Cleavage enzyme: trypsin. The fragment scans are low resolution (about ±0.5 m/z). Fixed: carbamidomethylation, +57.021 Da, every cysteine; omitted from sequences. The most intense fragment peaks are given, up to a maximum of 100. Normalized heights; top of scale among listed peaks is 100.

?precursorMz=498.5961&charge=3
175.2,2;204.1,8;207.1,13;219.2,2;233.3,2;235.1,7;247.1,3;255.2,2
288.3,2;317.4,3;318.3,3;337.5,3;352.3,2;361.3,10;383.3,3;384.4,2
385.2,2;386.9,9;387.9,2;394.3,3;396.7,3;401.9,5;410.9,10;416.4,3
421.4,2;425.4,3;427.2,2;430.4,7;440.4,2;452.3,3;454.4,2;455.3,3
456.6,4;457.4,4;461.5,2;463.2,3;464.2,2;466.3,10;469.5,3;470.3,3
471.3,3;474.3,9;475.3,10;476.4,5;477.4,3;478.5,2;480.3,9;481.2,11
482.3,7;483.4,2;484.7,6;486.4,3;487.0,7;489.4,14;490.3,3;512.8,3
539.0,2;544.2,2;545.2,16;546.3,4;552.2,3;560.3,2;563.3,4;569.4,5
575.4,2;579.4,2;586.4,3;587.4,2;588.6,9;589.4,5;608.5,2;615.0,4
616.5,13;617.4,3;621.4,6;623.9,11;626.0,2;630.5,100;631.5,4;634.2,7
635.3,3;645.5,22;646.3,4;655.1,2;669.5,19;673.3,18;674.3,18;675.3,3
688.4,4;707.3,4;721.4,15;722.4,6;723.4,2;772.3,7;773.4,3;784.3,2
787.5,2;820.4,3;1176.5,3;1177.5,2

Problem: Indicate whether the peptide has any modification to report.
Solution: None to report.

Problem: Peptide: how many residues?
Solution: Peptide length = 12 residues.

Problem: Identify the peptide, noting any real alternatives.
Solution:
  SFSKEQIEAWLR: high

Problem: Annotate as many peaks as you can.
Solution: 175.2: y_1; 288.3: y_2; 474.3: y_3; 545.2: y_4; 787.5: y_6; 394.3: y_6++; 630.5: y_10++; 235.1: b_2; 579.4: b_5; 707.3: b_6; 820.4: b_7; 410.9: b_7++; 475.3: b_8++; 466.3: b_8-H2O++; 207.1: a_2; 546.3: y_4 isotope

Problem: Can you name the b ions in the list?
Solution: b2, b5, b6, b7 and b8.